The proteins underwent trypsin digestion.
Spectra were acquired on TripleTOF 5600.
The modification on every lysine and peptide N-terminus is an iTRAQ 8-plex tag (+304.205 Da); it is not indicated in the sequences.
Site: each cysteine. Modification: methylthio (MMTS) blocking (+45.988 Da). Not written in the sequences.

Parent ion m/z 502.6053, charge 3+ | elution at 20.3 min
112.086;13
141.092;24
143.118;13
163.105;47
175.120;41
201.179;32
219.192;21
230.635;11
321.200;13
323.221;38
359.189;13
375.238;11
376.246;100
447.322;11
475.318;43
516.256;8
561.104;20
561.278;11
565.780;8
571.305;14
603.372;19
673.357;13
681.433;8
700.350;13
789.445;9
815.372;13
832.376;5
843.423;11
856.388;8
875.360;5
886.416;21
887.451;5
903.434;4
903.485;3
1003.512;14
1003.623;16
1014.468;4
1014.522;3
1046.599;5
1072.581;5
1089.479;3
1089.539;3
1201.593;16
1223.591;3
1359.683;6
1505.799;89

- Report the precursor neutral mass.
  The expression (m/z − 1.00728) × 3 evaluates to 1504.794 Da.

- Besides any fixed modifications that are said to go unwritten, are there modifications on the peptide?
  None to report.

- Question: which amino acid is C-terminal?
  It is arginine (R).

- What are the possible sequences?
  AVQADQERER (prob. 0.99)

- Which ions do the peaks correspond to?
  immonium R-NH3	112.086
y1	175.120
y3^2+	230.635
y5^2+	359.189
b1	376.246
a2	447.322
b2	475.318
y8^2+	516.256
y9^2+	565.780
y4-H2O	571.305
b3	603.372
y5-NH3	700.350
b5	789.445
y6-NH3	815.372
y6	832.376
y7-NH3	886.416
y7	903.434
y8-NH3	1014.468
prec	1505.799

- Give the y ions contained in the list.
  y1, y3, y5, y6, y7, y8 and y9.

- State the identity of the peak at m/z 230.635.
  m/z 230.635 is labelled y3^2+, which refers to the last 3 residues (RER), charge 2+.

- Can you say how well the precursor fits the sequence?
  Computed m/z 502.6040, giving +2.7 ppm error.

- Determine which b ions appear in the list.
  b1, b2, b3 and b5.